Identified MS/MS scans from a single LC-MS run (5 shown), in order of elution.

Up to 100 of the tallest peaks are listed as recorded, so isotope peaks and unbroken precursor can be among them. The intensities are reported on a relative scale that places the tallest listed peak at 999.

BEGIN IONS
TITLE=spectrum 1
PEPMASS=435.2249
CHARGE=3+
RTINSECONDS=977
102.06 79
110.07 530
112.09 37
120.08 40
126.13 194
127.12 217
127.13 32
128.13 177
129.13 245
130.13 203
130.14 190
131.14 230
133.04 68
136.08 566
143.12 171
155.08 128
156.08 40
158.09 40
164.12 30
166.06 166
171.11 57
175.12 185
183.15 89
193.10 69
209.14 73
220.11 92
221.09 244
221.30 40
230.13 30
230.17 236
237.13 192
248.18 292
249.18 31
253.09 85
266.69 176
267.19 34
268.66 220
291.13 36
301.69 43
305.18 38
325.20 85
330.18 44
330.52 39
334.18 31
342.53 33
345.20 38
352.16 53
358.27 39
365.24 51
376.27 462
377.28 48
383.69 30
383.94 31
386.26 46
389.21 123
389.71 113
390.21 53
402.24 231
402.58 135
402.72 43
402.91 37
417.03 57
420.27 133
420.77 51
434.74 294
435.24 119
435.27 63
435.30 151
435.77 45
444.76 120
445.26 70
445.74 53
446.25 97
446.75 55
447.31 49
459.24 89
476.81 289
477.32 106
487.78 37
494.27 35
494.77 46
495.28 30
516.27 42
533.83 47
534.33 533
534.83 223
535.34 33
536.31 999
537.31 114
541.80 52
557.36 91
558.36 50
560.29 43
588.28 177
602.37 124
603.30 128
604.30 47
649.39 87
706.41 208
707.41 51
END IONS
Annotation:
| m/z | ion |
|---|---|
| 175.12 | y1 |
| 230.13 | y3 2+ |
| 516.27 | y4 |
| 603.30 | y5 |
| 345.20 | b1 |
| 459.24 | b2 |
| 588.28 | b3 |
| 158.09 | y1-NH3 |
| 560.29 | a3 |
| 102.06 | imm E |
| 110.07 | imm H |
| 112.09 | imm R-NH3 |
| 120.08 | imm F |
| 230.17 | tag ion |
| 126.13 | tag reporter |
| 127.12 | tag reporter |
| 127.13 | tag reporter |
| 128.13 | tag reporter |
| 129.13 | tag reporter |
| 130.13 | tag reporter |
| 130.14 | tag reporter |
| 131.14 | tag reporter |
| 604.30 | y5 isotope |
Proposed sequence: [+229.1629]-DNELSGHFR - fairly high
Error: +0.7 ppm; Precursor neutral mass: 1302.653 Da; Order taken from the database: H7-F8

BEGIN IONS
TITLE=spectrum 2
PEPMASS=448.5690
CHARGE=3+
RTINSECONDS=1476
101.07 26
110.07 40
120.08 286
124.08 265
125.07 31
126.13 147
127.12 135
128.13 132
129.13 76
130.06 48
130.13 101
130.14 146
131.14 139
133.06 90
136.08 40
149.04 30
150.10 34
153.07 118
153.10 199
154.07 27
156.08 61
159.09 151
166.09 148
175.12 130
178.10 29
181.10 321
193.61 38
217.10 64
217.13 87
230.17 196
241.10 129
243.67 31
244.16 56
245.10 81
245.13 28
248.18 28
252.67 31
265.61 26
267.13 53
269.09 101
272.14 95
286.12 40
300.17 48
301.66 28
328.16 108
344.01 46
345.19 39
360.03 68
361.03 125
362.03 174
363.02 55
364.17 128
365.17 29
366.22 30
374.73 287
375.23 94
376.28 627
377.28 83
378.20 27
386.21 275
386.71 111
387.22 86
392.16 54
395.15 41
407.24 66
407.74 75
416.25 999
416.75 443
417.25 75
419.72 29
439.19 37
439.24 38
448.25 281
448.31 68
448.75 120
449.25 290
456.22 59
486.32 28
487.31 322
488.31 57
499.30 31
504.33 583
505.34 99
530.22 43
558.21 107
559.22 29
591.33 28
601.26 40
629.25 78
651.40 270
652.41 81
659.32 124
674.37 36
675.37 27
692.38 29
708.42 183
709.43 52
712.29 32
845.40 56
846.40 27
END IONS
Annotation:
| m/z | ion |
|---|---|
| 175.12 | y1 |
| 386.21 | y3 |
| 193.61 | y3 2+ |
| 499.30 | y4 |
| 659.32 | b4 |
| 845.40 | b5 |
| 272.14 | y2-NH3 |
| 456.22 | b2-NH3 |
| 159.09 | imm W |
| 230.17 | tag ion |
| 126.13 | tag reporter |
| 127.12 | tag reporter |
| 128.13 | tag reporter |
| 129.13 | tag reporter |
| 130.13 | tag reporter |
| 130.14 | tag reporter |
| 131.14 | tag reporter |
| 387.22 | y3 isotope |
| 846.40 | b5 isotope |
Proposed sequence: [+229.1629]-NEGEWIPNR - fairly high
Error: +1.4 ppm; Precursor neutral mass: 1342.685 Da; Order taken from the database: N1-E4, P7-N8

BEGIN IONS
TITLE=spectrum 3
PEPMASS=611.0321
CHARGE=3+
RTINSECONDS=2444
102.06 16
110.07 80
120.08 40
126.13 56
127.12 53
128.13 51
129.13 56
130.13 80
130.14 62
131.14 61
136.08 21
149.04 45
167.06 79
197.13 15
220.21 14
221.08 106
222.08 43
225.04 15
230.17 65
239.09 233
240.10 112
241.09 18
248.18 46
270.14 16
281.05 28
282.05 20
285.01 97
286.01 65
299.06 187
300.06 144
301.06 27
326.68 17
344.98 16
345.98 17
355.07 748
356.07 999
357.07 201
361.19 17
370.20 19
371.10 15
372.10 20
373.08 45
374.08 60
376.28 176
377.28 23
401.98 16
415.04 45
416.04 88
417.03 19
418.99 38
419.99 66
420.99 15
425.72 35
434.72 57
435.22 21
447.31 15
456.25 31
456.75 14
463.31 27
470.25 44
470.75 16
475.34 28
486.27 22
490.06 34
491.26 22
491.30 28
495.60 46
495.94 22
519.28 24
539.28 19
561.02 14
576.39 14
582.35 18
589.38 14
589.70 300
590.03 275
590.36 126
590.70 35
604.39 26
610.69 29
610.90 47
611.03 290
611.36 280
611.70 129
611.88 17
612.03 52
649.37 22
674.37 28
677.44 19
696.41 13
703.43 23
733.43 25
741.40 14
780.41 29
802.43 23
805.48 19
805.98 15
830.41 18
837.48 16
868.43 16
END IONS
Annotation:
| m/z | ion |
|---|---|
| 376.28 | y1 |
| 491.30 | y2 |
| 604.39 | y3 |
| 733.43 | y4 |
| 589.70 | precursor-CH4SO 3+ |
| 611.03 | precursor 3+ |
| 102.06 | imm E |
| 230.17 | tag ion |
| 126.13 | tag reporter |
| 127.12 | tag reporter |
| 128.13 | tag reporter |
| 129.13 | tag reporter |
| 130.13 | tag reporter |
| 130.14 | tag reporter |
| 131.14 | tag reporter |
| 377.28 | y1 isotope |
| 590.03 | precursor-CH4SO 3+ isotope |
| 590.36 | precursor-CH4SO 3+ 2nd isotope |
| 590.70 | precursor-CH4SO 3+ 3rd isotope |
| 611.36 | precursor 3+ isotope |
| 611.70 | precursor 3+ 2nd isotope |
| 612.03 | precursor 3+ 3rd isotope |
Proposed sequence: [+229.1629]-LRPM[+15.9949]ELIELDK[+229.1629] - fairly high
Error: +3.0 ppm; Precursor neutral mass: 1830.074 Da; Order taken from the database: L1-I7

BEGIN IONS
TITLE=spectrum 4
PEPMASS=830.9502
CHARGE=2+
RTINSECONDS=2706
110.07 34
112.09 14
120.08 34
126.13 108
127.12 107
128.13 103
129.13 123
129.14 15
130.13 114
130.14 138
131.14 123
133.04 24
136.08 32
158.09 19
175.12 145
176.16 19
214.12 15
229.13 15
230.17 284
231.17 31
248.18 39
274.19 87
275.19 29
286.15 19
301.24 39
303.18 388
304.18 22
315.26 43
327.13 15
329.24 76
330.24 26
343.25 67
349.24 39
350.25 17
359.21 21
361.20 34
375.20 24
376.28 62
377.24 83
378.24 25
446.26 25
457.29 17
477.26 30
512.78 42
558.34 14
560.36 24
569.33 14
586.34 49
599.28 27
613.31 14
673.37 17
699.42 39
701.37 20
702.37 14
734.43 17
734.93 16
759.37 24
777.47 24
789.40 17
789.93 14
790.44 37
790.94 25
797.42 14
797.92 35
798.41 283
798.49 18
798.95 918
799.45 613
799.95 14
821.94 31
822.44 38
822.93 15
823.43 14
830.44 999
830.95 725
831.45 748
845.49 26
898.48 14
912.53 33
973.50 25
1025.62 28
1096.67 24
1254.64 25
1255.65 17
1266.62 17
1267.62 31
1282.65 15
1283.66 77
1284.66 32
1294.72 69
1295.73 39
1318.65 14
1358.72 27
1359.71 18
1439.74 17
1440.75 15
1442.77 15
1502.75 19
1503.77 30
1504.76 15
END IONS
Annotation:
| m/z | ion |
|---|---|
| 175.12 | y1 |
| 303.18 | y2 |
| 1318.65 | y11 |
| 343.25 | b1 |
| 457.29 | b2 |
| 586.34 | b3 |
| 699.42 | b4 |
| 798.49 | b5 |
| 912.53 | b6 |
| 1025.62 | b7 |
| 1358.72 | b10 |
| 158.09 | y1-NH3 |
| 286.15 | y2-NH3 |
| 898.48 | y8-CH4SO |
| 1254.64 | y11-CH4SO |
| 1294.72 | b10-CH4SO |
| 315.26 | a1 |
| 558.34 | a3 |
| 798.95 | precursor-CH4SO 2+ |
| 821.94 | precursor-H2O 2+ |
| 822.44 | precursor-NH3 2+ |
| 830.95 | precursor 2+ |
| 112.09 | imm R-NH3 |
| 230.17 | tag ion |
| 126.13 | tag reporter |
| 127.12 | tag reporter |
| 128.13 | tag reporter |
| 129.13 | tag reporter |
| 129.14 | tag reporter |
| 130.13 | tag reporter |
| 130.14 | tag reporter |
| 131.14 | tag reporter |
| 231.17 | tag ion isotope |
| 304.18 | y2 isotope |
| 799.45 | precursor-CH4SO 2+ isotope |
| 799.95 | precursor-CH4SO 2+ 2nd isotope |
| 831.45 | precursor 2+ isotope |
| 1255.65 | y11-CH4SO isotope |
| 1295.73 | b10-CH4SO isotope |
Proposed sequence: [+229.1629]-INELVNLAM[+15.9949]DQR - high
Error: +2.5 ppm; Precursor neutral mass: 1659.886 Da; Order taken from the database: A8-D10

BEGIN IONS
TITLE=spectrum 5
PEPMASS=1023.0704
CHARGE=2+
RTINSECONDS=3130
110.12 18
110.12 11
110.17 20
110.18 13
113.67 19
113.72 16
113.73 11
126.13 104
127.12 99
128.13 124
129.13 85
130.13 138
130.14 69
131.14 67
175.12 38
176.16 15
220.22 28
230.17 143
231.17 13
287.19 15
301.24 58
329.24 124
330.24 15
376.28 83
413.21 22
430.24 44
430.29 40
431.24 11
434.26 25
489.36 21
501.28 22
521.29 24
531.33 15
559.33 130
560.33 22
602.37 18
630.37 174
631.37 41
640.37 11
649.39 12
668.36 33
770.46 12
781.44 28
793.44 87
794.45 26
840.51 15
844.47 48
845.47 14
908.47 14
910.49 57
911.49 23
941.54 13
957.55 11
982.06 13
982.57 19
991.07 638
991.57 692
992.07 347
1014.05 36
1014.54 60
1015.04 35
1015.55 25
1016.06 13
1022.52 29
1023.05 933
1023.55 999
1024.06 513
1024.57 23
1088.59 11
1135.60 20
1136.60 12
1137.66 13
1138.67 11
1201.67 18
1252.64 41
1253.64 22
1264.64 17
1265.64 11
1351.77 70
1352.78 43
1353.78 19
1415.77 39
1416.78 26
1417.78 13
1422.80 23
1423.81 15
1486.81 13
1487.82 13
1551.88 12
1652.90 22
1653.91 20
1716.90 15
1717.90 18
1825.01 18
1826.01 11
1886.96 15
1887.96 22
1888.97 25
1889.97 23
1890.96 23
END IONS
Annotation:
| m/z | ion |
|---|---|
| 175.12 | y1 |
| 430.24 | y4 |
| 501.28 | y5 |
| 844.47 | y8 |
| 957.55 | y9 |
| 1415.77 | y13 |
| 1486.81 | y14 |
| 1716.90 | y16 |
| 329.24 | b1 |
| 430.29 | b2 |
| 559.33 | b3 |
| 630.37 | b4 |
| 840.51 | b6 |
| 941.54 | b7 |
| 1088.59 | b8 |
| 1201.67 | b9 |
| 413.21 | y4-NH3 |
| 1351.77 | y13-CH4SO |
| 1422.80 | y14-CH4SO |
| 1652.90 | y16-CH4SO |
| 301.24 | a1 |
| 531.33 | a3 |
| 602.37 | a4 |
| 991.07 | precursor-CH4SO 2+ |
| 230.17 | tag ion |
| 126.13 | tag reporter |
| 127.12 | tag reporter |
| 128.13 | tag reporter |
| 129.13 | tag reporter |
| 130.13 | tag reporter |
| 130.14 | tag reporter |
| 131.14 | tag reporter |
| 231.17 | tag ion isotope |
| 330.24 | b1 isotope |
| 431.24 | y4 isotope |
| 560.33 | b3 isotope |
| 631.37 | b4 isotope |
| 845.47 | y8 isotope |
| 991.57 | precursor-CH4SO 2+ isotope |
| 992.07 | precursor-CH4SO 2+ 2nd isotope |
| 1352.78 | y13-CH4SO isotope |
| 1353.78 | y13-CH4SO 2nd isotope |
| 1416.78 | y13 isotope |
| 1417.78 | y13 2nd isotope |
| 1423.81 | y14-CH4SO isotope |
| 1487.82 | y14 isotope |
| 1653.91 | y16-CH4SO isotope |
| 1717.90 | y16 isotope |
Proposed sequence: [+229.1629]-VTEAPLTM[+15.9949]LPVFAPSAR - high
Error: +1.6 ppm; Precursor neutral mass: 2044.126 Da; Order taken from the database: P5-L6, P10-F12, P14-A16
Likely co-fragmented peptide: [+229.1629]-GFSFLEINDGSC[+57.0215]LK[+229.1629], charge 2, m/z 1023.04; its peaks: y1 376.28, b2 434.26, y2 489.36, b3 521.29, y3 649.39, b4 668.36, b5 781.44, y5 793.44, y6 908.47, b6 910.49, y7 1022.52, y8 1135.60, b9 1252.64, y9 1264.64

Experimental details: In terms of species, the sample is from Oceanidesulfovibrio marinus. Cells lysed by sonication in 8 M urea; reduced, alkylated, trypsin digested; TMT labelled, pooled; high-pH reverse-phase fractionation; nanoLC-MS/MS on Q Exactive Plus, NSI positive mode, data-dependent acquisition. Experimental condition: run type: fraction series; strain: CS1; material: cells. Digestion protease: trypsin. Note that the data were acquired on Q Exactive Plus with HCD fragmentation.